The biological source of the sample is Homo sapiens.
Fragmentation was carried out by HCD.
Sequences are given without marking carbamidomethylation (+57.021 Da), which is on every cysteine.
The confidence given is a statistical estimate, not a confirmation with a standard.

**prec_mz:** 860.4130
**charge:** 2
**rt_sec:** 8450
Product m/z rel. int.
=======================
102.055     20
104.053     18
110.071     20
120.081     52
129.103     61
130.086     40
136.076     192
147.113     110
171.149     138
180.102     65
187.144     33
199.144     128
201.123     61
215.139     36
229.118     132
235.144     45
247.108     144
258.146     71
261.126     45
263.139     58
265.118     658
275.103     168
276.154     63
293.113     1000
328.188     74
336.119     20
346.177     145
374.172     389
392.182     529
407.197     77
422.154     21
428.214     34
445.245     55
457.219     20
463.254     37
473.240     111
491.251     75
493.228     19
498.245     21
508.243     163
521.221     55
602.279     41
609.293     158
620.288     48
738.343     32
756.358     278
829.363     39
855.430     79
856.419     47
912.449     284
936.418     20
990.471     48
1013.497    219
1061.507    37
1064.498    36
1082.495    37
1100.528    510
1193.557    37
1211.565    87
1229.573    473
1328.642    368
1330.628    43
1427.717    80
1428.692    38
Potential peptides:
#1 EYVVESTGVFTTMEK (confidence 99%)
Formula: C76H118N16O27S | Monoisotopic mass: 1718.8073 Da | Bonds covered: 13 of 14 | Taxon: Homo sapiens | Stretches of unproven order: E1-Y2
Identified fragments: a1 102.055 | imm M 104.053 | imm F 120.081 | y1-H2O 129.103 | y1-NH3 130.086 | imm Y 136.076 | y1 147.113 | int. VV-CO 171.149 | int. VV 199.144 | int. VE-CO 201.123 | int. VE 229.118 | int. YV-CO 235.144 | y2-H2O 258.146 | int. YV 263.139 | a2 265.118 | b2-H2O 275.103 | y2 276.154 | b2 293.113 | int. VVE 328.188 | b3-H2O 374.172 | b3 392.182 | y3 407.197 | y7 2+ 428.214 | a4 463.254 | b4-H2O 473.240 | b4 491.251 | y9-H2O 2+ 498.245 | y4 508.243 | b5-H2O 602.279 | y5 609.293 | b5 620.288 | y6-H2O 738.343 | y6 756.358 | y7 855.430 | y8 912.449 | y9 1013.497 | y10 1100.528 | y11-H2O 1211.565 | y11 1229.573 | y12 1328.642 | y13 1427.717